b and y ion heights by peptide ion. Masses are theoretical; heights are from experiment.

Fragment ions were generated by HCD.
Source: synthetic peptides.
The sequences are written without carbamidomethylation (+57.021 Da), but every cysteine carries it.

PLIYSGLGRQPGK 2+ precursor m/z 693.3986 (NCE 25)
211.1441 999 b2
301.1870 500 y3
324.2282 749 b3
588.3302 749 y11^2
642.3682 500 y6
812.4737 500 y8
899.5057 749 y9
1062.5691 999 y10
1085.6102 500 b10
1175.6531 250 y11

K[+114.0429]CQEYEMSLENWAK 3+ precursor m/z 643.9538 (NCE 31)
147.1128 120 y1
218.1499 130 y2
266.1208 10 b3^2
330.6421 60 b4^2
403.1758 110 b2
404.2292 140 y3
412.1738 80 b5^2
424.2191 60 y7^2
476.6951 110 b6^2
489.7393 30 y8^2
518.2722 330 y4
531.2344 120 b3
585.7313 40 b8^2
642.2734 70 b9^2
647.3148 739 y5
660.2770 599 b4
760.3988 490 y6
823.3403 360 b5
847.4308 999 y7
952.3829 629 b6
978.4713 450 y8
1083.4233 60 b7
1107.5139 110 y9
1170.4554 50 b8
1270.5773 20 y10

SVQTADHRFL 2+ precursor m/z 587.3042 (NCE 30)
132.1019 149 y1
187.1077 446 b2
315.1663 340 b3
416.2140 85 b4
430.2247 106 y7^2
435.2714 106 y3
448.2227 128 b8^2
494.2540 574 y8^2
521.7569 64 b9^2
572.3303 999 y4
687.3573 340 y5
758.3944 446 y6
859.4421 893 y7
987.5007 446 y8

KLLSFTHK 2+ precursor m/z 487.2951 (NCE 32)
147.1128 110 y1
242.1863 98 b2
284.1717 341 y2
355.2704 73 b3
385.2194 158 y3
414.2423 49 b7^2
423.2476 61 y7^2
532.2878 98 y4
619.3198 427 y5
690.4185 49 b6
732.4039 999 y6
827.4774 183 b7
845.4880 731 y7

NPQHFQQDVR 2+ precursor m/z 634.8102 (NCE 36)
175.1190 140 y1
212.1030 30 b2
274.1874 999 y2
340.1616 80 b3
389.2143 30 y3
465.2330 110 y7^2
477.2205 40 b4
517.2729 70 y4
529.2623 10 y8^2
577.7887 80 y9^2
624.2889 30 b5
645.3315 180 y5
752.3475 10 b6
792.3999 430 y6
929.4588 569 y7
995.4330 30 b8
1057.5173 90 y8

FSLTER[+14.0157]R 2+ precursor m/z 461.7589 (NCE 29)
175.1190 999 y1
235.1077 759 b2
288.1666 120 y4^2
344.7086 480 y5^2
345.2357 859 y2
388.2247 799 y6^2
449.2395 170 b4
474.2783 130 y3
575.3260 350 y4
578.2820 210 b5
688.4100 120 y5
748.3988 420 b6
775.4421 240 y6

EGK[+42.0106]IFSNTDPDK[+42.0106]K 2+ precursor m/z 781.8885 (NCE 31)
147.1128 40 y1
317.2183 390 y2
357.1768 929 b3
432.2453 40 y3
470.2609 70 b4
529.2980 999 y4
617.3293 10 b5
644.3250 90 y5
745.3727 100 y6
859.4156 130 y7
946.4476 450 y8
1093.5160 719 y9
1206.6001 250 y10

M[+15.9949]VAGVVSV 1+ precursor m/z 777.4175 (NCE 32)
205.1183 70 y2
247.1111 729 b2
304.1867 90 y3
318.1482 819 b3
375.1697 999 b4
460.2766 10 y5
474.2381 959 b5
531.3137 30 y6
573.3065 200 b6
660.3385 30 b7

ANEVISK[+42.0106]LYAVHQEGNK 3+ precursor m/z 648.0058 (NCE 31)
147.1128 370 y1
186.0873 929 b2
261.1557 50 y2
315.1299 999 b3
318.1772 320 y3
356.6723 50 y6^2
414.1983 310 b4
441.7250 40 y8^2
447.2198 80 y4
523.2567 180 y9^2
575.2784 190 y5
579.7988 210 y10^2
664.8515 370 y11^2
708.3675 979 y12^2
712.3373 639 y6
764.9095 959 y13^2
811.4057 370 y7
814.4437 370 y14^2
841.4308 50 b15^2
878.9650 150 y15^2
882.4428 599 y8
1045.5061 979 y9
1158.5902 410 y10
1415.7278 60 y12

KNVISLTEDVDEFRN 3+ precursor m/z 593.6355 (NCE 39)
133.0608 260 y1
243.1452 100 b2
283.1401 80 y4^2
289.1619 110 y2
342.2136 230 b3
378.7343 20 b7^2
436.2303 579 y3
443.2556 40 b8^2
455.2976 280 b4
542.3297 340 b5
565.2729 579 y4
655.4138 260 b6
680.2998 999 y5
756.4614 80 b7
779.3682 240 y6
894.3952 290 y7
1000.5309 150 b9
1023.4378 80 y8
1124.4855 30 y9

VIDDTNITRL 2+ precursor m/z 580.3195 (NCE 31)
213.1598 120 b2
288.2030 20 y2
328.1867 20 b3
389.2507 80 y3
502.3347 40 y4
616.3777 80 y5
717.4254 190 y6
832.4523 190 y7
947.4792 999 y8
1060.5634 110 y9

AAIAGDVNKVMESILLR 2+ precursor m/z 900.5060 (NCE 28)
256.1656 500 b3
737.4083 500 y13^2
772.9269 999 y14^2
829.4689 749 y15^2
861.4863 500 y7
960.5547 749 y8
1088.6497 250 y9
1202.6925 749 y10
1473.8093 500 y13

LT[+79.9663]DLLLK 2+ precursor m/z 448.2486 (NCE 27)
147.1128 609 y1
260.1969 669 y2
295.1053 120 b2
373.2809 360 y3
410.1323 120 b3
486.3650 509 y4
523.2164 170 b4
601.3920 999 y5
636.3004 60 b5
782.4059 290 y6